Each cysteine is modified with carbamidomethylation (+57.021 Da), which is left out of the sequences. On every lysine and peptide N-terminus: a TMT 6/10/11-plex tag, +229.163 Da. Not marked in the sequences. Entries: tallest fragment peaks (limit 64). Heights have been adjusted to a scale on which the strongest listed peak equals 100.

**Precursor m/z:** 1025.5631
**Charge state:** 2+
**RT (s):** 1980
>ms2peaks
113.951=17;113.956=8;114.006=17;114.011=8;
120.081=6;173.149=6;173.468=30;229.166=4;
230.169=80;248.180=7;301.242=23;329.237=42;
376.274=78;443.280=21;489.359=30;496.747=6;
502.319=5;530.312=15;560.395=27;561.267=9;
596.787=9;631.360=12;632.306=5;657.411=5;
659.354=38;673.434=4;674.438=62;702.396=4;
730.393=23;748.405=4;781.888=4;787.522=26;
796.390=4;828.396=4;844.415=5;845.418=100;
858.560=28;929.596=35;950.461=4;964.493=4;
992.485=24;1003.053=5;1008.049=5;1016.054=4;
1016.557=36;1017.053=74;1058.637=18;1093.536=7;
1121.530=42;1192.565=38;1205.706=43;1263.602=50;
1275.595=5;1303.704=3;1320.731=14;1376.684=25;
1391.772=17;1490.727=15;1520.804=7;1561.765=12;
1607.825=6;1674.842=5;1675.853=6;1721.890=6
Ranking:
* VNSEADFEAAINALK 0.99
Formula: C85[13C]8H150N20[15N]2O29 | Intensity explained: 86% | Bond coverage: 14 of 14 | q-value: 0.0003 | Protein: Phosphoribosylaminoimidazole carboxylase (CTHT_0054820, G0SBU5) | Species: Chaetomium thermophilum | Precursor neutral mass: 2049.112 Da | Order not fixed by the main ion series: none
Peak identities: 120.081 -> F immonium; 230.169 -> tag ion; 301.242 -> a1+; 329.237 -> b1+; 376.274 -> y1+; 443.280 -> b2+; 489.359 -> y2+; 502.319 -> a3+; 530.312 -> b3+; 560.395 -> y3+; 631.360 -> a4+; 657.411 -> y4-NH3+; 659.354 -> b4+; 674.438 -> y4+; 702.396 -> a5+; 730.393 -> b5+; 787.522 -> y5+; 828.396 -> b6-NH3+; 845.418 -> b6+; 858.560 -> y6+; 929.596 -> y7+; 964.493 -> a7+; 992.485 -> b7+; 1016.557 -> parent-H2O++; 1017.053 -> parent-NH3++; 1058.637 -> y8+; 1093.536 -> a8+; 1121.530 -> b8+; 1192.565 -> b9+; 1205.706 -> y9+; 1263.602 -> b10+; 1303.704 -> y10-NH3+; 1320.731 -> y10+; 1376.684 -> b11+; 1391.772 -> y11+; 1490.727 -> b12+; 1520.804 -> y12+; 1561.765 -> b13+; 1674.842 -> b14+; 1675.853 -> b14+ iso1; 1721.890 -> y14+

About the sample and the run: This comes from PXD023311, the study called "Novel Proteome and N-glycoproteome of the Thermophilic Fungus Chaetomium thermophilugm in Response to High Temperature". The sample was prepared from Thermochaetoides thermophila. Sample details: strain: CGMCC 3.17990; material: mycelium; medium: CCM medium; time: 3 days growth; temperature: 30, 50 and 55 °C mixed in one TMT set; fraction: 1. The peptides result from digestion with trypsin. Fragmentation was carried out by HCD, with Q Exactive Plus as the instrument.